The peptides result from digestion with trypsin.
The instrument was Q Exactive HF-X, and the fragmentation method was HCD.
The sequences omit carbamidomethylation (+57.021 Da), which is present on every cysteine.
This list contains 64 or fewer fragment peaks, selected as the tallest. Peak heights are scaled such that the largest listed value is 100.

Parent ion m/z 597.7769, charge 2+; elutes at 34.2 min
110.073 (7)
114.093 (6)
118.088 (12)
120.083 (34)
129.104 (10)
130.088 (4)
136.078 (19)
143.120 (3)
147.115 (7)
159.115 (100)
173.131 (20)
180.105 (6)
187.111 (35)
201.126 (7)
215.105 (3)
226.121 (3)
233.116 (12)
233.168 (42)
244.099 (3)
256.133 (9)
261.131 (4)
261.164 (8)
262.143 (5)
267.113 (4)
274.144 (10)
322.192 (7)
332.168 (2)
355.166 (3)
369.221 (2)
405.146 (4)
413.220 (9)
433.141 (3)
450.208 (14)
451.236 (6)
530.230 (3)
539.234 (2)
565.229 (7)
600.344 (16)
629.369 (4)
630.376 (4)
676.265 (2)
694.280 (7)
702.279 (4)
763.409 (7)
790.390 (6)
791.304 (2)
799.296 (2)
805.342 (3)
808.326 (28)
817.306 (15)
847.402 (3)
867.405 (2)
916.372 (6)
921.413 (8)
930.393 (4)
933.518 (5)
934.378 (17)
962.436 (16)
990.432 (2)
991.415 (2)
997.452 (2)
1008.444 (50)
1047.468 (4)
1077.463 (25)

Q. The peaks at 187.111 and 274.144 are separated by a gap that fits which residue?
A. The peaks are 87.033 apart, matching serine (S) with residue mass 87.032.

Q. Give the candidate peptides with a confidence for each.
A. SVSLNEDGMDK (0.99)

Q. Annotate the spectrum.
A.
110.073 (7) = none
114.093 (6) = none
118.088 (12) = none
120.083 (34) = none
129.104 (10) = y1-H2O
130.088 (4) = y1-NH3
136.078 (19) = none
143.120 (3) = none
147.115 (7) = y1
159.115 (100) = a2
173.131 (20) = int SL-CO
180.105 (6) = none
187.111 (35) = b2
201.126 (7) = int SL
215.105 (3) = none
226.121 (3) = none
233.116 (12) = none
233.168 (42) = none
244.099 (3) = int NE
256.133 (9) = b3-H2O
261.131 (4) = none
261.164 (8) = none
262.143 (5) = y2
267.113 (4) = none
274.144 (10) = b3
322.192 (7) = none
332.168 (2) = none
355.166 (3) = none
369.221 (2) = b4-H2O
405.146 (4) = none
413.220 (9) = none
433.141 (3) = int EDGM
450.208 (14) = y4
451.236 (6) = none
530.230 (3) = none
539.234 (2) = none
565.229 (7) = none
600.344 (16) = none
629.369 (4) = none
630.376 (4) = none
676.265 (2) = y6-H2O
694.280 (7) = y6
702.279 (4) = none
763.409 (7) = none
790.390 (6) = none
791.304 (2) = y7-NH3
799.296 (2) = none
805.342 (3) = none
808.326 (28) = y7
817.306 (15) = none
847.402 (3) = none
867.405 (2) = none
916.372 (6) = none
921.413 (8) = y8
930.393 (4) = none
933.518 (5) = none
934.378 (17) = none
962.436 (16) = none
990.432 (2) = y9-H2O
991.415 (2) = y9-NH3
997.452 (2) = none
1008.444 (50) = y9
1047.468 (4) = none
1077.463 (25) = none

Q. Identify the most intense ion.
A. It is a2 at m/z 159.115: the first 2 residues (SV), charge 1+, minus CO.

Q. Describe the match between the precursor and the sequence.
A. The deviation from the calculated m/z of 597.7690 is +13.2 ppm.